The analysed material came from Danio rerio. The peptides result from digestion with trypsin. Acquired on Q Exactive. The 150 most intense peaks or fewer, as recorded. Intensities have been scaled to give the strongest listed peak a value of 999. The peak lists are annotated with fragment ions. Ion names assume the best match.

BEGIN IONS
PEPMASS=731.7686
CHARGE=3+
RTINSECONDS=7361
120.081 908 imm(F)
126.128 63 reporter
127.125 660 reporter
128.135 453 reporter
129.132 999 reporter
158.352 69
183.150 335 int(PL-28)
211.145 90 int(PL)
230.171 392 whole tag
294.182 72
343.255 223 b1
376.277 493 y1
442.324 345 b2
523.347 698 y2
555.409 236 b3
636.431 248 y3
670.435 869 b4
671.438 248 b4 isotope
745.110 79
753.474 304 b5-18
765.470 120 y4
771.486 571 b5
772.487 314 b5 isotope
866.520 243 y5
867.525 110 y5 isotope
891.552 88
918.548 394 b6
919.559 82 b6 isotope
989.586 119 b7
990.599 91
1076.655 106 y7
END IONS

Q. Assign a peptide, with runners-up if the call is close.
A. [+229.1629]-LVLDTFAQPLTELFK[+229.1629]
Posterior probability: 99%

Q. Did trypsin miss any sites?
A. None present.